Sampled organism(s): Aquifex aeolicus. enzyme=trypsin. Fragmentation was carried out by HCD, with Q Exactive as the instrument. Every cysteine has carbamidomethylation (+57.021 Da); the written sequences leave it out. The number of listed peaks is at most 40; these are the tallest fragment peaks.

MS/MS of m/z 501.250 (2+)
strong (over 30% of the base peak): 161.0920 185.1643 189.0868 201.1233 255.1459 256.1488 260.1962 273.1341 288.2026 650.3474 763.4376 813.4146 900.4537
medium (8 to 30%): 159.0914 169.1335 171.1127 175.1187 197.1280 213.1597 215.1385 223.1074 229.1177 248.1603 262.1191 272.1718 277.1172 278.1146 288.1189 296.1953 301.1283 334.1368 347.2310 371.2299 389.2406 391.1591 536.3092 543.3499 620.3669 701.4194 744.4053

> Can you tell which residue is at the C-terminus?
It is lysine (K).

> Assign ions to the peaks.
y2 +LK 260.1962; y3 +E 389.2406; y4 +F 536.3092; y5 +N 650.3474; y6 +Y 813.4146; y7 +S 900.4537; b2 +TS 189.0868; y3-H2O 371.2299; b3-H2O 334.1368; a2 161.0920; internal NFE 391.1591

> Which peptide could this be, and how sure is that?
TSYNFELK (confidence 99%)

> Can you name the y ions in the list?
y2, y3, y4, y5, y6 and y7.

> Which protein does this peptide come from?
ATP-dependent Clp protease ATP-binding subunit ClpX (clpX, O67356), residues 50 to 57.

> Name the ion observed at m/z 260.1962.
Peak m/z 260.1962 -> y2: the last 2 residues (LK), charge 1+.